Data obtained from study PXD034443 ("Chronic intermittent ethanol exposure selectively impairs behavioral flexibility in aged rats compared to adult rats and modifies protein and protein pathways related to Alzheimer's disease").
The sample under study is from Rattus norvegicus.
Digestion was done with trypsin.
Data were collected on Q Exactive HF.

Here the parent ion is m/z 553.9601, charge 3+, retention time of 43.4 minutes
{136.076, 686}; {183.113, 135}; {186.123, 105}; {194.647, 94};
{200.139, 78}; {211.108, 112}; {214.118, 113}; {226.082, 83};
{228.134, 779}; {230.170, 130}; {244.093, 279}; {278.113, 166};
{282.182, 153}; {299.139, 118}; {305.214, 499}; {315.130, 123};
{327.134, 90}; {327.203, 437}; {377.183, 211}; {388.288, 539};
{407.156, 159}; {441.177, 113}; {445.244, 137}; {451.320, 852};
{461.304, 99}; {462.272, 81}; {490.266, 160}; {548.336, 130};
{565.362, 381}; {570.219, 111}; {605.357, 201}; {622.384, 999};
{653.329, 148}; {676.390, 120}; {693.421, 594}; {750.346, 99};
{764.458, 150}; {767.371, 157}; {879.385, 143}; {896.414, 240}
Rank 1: INVYYNEAAGNK[TMTpro]
Assignment confidence: 99%
PTMs: a TMTpro tag on K12
Elemental formula: C68[13C]7H115N17[15N]2O23
Calculated mass: 1658.8589 Da
Share of listed intensity explained: 87%
Bonds covered: 10 of 11
Observed mass: 1658.858 Da
Order not fixed by the main ion series: I1-N2
Peaks accounted for:
ion	m/z
y3	622.384
y1	451.320
b2	228.134
imm Y	136.076
y4	693.421
cleaved tag	305.214
b3	327.203
y2	565.362
NE internal	244.093
b7	896.414
NVY internal	377.183
y3-NH3	605.357
YN internal	278.113
b4	490.266
YNE internal	407.156
b6	767.371
y5	764.458
b5	653.329
b7-NH3	879.385
y2-NH3	548.336
NEA internal	315.130
y4-NH3	676.390
YY-CO internal	299.139
NV internal	214.118
YYN internal	441.177
b2-NH3	211.108
YYNE internal	570.219
NV-CO internal	186.123
b6-NH3	750.346
YY internal	327.134
NE-H2O internal	226.082
a4	462.272
a2	200.139